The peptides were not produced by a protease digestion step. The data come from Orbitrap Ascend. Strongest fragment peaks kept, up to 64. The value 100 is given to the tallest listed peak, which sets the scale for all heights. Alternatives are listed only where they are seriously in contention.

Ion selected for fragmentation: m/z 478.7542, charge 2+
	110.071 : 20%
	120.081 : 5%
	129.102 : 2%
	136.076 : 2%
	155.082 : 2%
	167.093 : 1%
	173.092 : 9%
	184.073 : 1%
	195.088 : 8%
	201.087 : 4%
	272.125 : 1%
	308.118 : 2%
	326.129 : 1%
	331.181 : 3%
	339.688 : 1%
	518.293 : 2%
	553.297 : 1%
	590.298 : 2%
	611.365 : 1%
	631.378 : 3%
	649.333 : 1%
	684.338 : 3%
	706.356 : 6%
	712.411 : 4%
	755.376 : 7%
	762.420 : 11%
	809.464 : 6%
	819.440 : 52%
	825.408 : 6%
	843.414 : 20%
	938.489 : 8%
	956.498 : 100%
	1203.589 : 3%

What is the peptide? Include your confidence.
HGMIRTEI, probability 99%

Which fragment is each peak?
518.293 is y4+ | 631.378 is y5+ | 762.420 is y6+ | 819.440 is y7+ | 195.088 is b2+ | 326.129 is b3+ | 825.408 is b7+ | 308.118 is b3-H2O+ | 167.093 is a2+ | 956.498 is precursor+ | 110.071 is immonium H
Likely also present: AEAMKTSAF [z=2] - 201.087 is b2+ | 272.125 is b3+ | 553.297 is y5+ | 684.338 is y6+ | 755.376 is y7+